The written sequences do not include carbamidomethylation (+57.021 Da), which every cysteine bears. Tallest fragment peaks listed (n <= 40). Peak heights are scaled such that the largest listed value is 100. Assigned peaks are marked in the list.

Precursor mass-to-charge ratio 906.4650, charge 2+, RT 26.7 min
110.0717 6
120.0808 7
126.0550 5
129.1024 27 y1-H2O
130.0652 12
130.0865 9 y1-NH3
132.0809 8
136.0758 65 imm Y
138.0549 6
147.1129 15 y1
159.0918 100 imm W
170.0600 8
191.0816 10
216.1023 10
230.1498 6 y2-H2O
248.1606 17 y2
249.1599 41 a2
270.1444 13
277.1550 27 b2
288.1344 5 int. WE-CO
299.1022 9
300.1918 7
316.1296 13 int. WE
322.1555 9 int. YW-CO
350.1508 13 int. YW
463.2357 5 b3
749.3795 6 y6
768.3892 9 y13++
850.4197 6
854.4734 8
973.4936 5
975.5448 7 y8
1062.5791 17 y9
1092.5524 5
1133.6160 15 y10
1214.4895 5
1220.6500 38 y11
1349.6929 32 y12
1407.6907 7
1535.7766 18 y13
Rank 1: IYWESASLLRSEETK - almost certain, 99%
Modifications: none
Molecular formula: C81H126N20O27
Theoretical neutral mass: 1810.9101 Da
Share of listed intensity explained: 78%
Cleavages seen: 9 of 14
Protein match: Complement C3 (C3, A0A9L0RG95)
Residues: 1384-1398
Species: Equus caballus
Order not shown by the fragments: I1-Y2, R10-E13

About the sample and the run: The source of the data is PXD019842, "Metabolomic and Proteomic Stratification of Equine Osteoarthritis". The sample was sourced from Equus caballus. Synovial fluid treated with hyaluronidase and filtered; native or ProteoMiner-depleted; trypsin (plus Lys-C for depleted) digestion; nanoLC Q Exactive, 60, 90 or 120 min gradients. Digestion enzyme: trypsin. The instrument used was Q Exactive.